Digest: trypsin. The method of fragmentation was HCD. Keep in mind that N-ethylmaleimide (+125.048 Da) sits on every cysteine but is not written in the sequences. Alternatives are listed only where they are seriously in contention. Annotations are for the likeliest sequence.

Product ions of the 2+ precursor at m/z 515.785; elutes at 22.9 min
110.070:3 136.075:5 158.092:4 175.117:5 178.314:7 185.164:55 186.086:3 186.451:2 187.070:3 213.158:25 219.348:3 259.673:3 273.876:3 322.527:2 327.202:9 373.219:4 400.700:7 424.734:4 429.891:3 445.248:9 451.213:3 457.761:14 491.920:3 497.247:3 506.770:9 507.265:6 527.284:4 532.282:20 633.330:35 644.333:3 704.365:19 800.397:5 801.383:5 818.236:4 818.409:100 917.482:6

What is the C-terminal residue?
R, that is, arginine.

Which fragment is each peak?
175.117 y1 | 445.248 y4 | 532.282 y5 | 633.330 y6 | 704.365 y7 | 818.409 y8 | 917.482 y9 | 213.158 b2 | 327.202 b3 | 158.092 y1-NH3 | 800.397 y8-H2O | 801.383 y8-NH3 | 400.700 y8-H2O++ | 185.164 a2 | 507.265 precursor-NH3++ | 186.086 internal NA

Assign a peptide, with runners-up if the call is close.
* LVNATSGVNR - almost certain, 99%

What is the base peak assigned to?
m/z: 818.409 | Ion: y8 | Description: the last 8 residues (NATSGVNR), charge 1+

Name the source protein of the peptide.
Hydroxymethylpyrimidine/phosphomethylpyrimidine kinase (Rt10032_c20g6314, A0A511KPK1, Rhodotorula toruloides), residues 439 to 448; it is shared, with other genes numbering 1.